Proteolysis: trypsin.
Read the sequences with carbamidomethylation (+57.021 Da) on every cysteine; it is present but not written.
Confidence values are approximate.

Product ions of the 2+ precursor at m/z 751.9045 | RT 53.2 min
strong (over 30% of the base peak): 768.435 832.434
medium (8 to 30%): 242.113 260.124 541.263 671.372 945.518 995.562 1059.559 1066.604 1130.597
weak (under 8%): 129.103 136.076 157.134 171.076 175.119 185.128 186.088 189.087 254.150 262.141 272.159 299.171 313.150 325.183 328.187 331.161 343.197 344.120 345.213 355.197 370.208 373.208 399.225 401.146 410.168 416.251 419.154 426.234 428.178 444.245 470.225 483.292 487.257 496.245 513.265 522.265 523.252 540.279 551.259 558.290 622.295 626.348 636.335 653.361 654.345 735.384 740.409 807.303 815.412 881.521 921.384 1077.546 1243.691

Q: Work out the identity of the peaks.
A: internal-AL-CO 157.134; b2-H2O 171.076; y1 175.119; internal-AL 185.128; internal-AN 186.088; b2 189.087; b3-H2O 242.113; internal-SAL-H2O 254.150; b3 260.124; internal-SAL 272.159; internal-LAN 299.171; internal-SALA 343.197; a4 345.213; b4-H2O 355.197; internal-ALAN 370.208; b4 373.208; a5 416.251; b5-H2O 426.234; b5 444.245; b6-H2O 540.279; b6-NH3 541.263; y5 551.259; b6 558.290; y6 622.295; b7-H2O 653.361; b7-NH3 654.345; b7 671.372; y7 735.384; y8-CH4SO 768.435; y8-NH3 815.412; y8 832.434; y9-CH4SO 881.521; y9 945.518; y10-CH4SO 995.562; y10 1059.559; y11-CH4SO 1066.604; y11 1130.597; y12 1243.691

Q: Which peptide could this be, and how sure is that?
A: TSALANIPLATM(ox)GAR
Chance of being right: 0.99

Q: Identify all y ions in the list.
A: y1, y5, y6, y7, y8, y9, y10, y11 and y12.

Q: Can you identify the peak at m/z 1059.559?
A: The peak at m/z 1059.559 comes from y10, that is, the last 10 residues (NIPLATMGAR), charge 1+.

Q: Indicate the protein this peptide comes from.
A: Uncharacterized protein (SMACR_01844, A0A8S9A3L2), residues 552 to 566.